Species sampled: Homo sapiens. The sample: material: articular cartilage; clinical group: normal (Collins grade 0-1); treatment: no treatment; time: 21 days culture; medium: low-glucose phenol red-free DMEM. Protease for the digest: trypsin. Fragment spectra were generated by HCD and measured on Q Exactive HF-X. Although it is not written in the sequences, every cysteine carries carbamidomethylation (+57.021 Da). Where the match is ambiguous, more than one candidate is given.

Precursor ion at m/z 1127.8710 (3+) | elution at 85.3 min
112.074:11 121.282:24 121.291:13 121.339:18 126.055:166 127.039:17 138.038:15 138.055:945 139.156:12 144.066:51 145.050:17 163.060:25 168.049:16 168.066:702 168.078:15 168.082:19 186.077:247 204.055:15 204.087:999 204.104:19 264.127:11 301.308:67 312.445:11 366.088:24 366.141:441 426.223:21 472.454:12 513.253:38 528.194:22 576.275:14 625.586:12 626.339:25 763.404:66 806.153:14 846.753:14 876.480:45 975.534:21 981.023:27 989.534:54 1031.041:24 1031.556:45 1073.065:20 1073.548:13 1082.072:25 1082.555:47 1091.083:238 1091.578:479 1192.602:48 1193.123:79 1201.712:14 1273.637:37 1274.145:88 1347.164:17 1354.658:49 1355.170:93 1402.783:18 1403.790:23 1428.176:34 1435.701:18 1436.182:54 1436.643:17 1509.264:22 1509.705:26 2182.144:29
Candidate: NSFNISNLLVLHLSHNR, glycosylated (about 1404 Da of glycan, composition uncertain) (90%)
Peak identities: oxonium HexNAc fragment (138.055) | oxonium HexNAc fragment (144.066) | oxonium HexNAc-2H2O (168.066) | oxonium HexNAc-H2O (186.077) | oxonium HexNAc (204.087) | oxonium HexHexNAc (366.141) | y3 (426.223) | y4 (513.253) | oxonium Hex2HexNAc (528.194) | b5 (576.275) | y5 (626.339) | y6 (763.404) | y7 (876.480) | y8 (975.534) | Y0(2+) (989.534) | Y1(2+) (1091.083) | Y1(2+)+i (1091.578) | Y2(2+) (1192.602) | y10 (1201.712) | Y3(2+) (1273.637) | Y3(2+)+i (1274.145) | Y4(2+) (1354.658) | Y4(2+)+i (1355.170) | y12 (1402.783) | y12+i (1403.790) | Y5(2+) (1435.701)